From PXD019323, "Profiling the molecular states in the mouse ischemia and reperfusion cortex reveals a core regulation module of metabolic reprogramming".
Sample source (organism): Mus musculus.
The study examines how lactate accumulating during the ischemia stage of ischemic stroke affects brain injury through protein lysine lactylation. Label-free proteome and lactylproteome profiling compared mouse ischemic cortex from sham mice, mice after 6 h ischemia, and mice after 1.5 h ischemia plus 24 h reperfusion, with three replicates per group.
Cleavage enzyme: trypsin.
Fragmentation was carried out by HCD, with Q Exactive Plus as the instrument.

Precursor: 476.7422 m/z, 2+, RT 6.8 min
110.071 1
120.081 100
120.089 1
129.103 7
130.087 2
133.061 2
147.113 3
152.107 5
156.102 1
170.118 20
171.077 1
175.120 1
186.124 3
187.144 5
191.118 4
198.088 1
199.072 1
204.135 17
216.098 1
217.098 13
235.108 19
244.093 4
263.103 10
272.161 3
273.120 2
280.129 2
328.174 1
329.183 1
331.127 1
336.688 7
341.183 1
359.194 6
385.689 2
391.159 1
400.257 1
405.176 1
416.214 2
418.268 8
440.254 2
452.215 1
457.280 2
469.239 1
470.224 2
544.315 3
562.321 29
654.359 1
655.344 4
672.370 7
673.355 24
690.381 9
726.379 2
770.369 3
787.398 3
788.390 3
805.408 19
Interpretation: FDQSGK(hib)GK
Posterior probability: 90%
Calculated monoisotopic mass: 951.4662 Da
Precursor mass error: +3.9 ppm
Bond coverage: 6 of 7
Source protein: Tubulin polymerization-promoting protein (Tppp, Q7TQD2)
Protein's organism: Mus musculus
Measured neutral mass: 951.470 Da
Fragment matches: 120.081 is immonium F | 129.103 is y_1-18 | 130.087 is y_1-17 | 147.113 is y_1 | 186.124 is y_2-18 | 198.088 is internal QS-18 | 204.135 is y_2 | 216.098 is internal QS | 235.108 is a_2 | 244.093 is internal DQ | 263.103 is b_2 | 272.161 is internal GK(hib) | 273.120 is internal QSG | 329.183 is internal GK(hib)G | 331.127 is internal DQS | 336.688 is y_6-18^2 | 341.183 is internal SGK(hib)-18 | 359.194 is internal SGK(hib) | 391.159 is b_3 | 400.257 is y_3-18 | 416.214 is internal SGK(hib)G | 418.268 is y_3 | 457.280 is y_4-18 | 544.315 is y_5-18 | 562.321 is y_5 | 672.370 is y_6-18 | 673.355 is y_6-17 | 690.381 is y_6 | 787.398 is y_7-18 | 805.408 is y_7